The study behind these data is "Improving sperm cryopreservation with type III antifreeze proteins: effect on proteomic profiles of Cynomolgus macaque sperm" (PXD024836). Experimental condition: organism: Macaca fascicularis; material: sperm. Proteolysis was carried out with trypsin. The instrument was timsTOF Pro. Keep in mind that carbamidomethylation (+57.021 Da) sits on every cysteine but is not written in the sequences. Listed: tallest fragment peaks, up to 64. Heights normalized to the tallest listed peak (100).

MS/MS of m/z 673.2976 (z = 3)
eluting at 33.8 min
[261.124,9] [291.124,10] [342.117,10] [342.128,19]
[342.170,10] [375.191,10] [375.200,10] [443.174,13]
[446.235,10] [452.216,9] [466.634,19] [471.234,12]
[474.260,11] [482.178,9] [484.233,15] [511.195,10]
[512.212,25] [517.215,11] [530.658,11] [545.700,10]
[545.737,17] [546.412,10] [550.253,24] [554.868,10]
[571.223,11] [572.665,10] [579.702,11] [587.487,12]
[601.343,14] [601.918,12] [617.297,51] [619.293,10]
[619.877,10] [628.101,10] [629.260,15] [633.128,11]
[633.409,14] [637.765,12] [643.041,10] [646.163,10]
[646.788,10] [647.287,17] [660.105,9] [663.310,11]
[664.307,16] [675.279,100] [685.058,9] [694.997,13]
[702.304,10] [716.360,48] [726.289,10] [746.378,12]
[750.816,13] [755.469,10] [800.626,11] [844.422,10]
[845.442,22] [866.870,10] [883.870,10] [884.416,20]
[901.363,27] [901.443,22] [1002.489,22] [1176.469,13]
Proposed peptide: HNPYYPEDTGQVFQVSH, 90%
PTMs: none | Elemental formula: C91H124N24O29 | Monoisotopic mass: 2016.8966 Da | Error: -12.7 ppm | Backbone bonds with an ion: 7 of 16 | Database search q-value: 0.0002 | Neutral mass: 2016.871 Da | Order not fixed by the main ion series: H1-Y5, P6-D8, F13-Q14, V15-H17
Annotated peaks: 675.279 b5; 617.297 y5; 716.360 y6; 550.253 y10-H2O++; 1002.489 y9; 901.443 y8; 884.416 y8-NH3; 342.128 PED internal; 647.287 a5; 443.174 PEDT internal; 342.170 y3; 375.200 QVF internal; 844.422 y7; 452.216 y4-H2O